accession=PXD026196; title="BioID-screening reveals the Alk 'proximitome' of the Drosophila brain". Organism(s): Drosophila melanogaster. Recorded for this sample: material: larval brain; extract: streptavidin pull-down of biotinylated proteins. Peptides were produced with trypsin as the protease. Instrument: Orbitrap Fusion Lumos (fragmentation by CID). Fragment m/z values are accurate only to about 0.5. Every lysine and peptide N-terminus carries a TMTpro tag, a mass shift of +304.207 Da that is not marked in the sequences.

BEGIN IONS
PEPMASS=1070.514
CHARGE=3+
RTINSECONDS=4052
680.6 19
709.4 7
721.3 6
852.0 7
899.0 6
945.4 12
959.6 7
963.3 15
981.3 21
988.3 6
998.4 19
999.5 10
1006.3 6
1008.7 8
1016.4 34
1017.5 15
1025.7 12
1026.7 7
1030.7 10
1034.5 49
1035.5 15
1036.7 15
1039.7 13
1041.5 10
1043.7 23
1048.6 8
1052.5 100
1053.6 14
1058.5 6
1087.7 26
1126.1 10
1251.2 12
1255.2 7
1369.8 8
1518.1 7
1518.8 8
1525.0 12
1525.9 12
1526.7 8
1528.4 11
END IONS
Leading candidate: TTSDVLDIQTEEVDERDEEASAPAER
Conf.: high
Also possible: none
Modifications: only the fixed ones
Elemental formula: C125[13C]7H214N34[15N]2O56
Theoretical neutral mass: 3208.5180 Da
Bonds covered: 9 of 25
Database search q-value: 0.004
Species: Drosophila melanogaster
Observed mass: 3208.520 Da
Residues whose order the peaks leave open: T1-D4, V5-D7, Q9-E11, E12-D14, E15-D17, A20-A22, P23-E25
Peaks accounted for: 680.6 y12++; 709.4 b4; 852.0 y15++; 959.6 y9; 1030.7 y18++; 1036.7 b7; 1087.7 y19++; 1126.1 b17++; 1251.2 y22++; 1255.2 b19++; 1369.8 b22++; 1518.1 b25++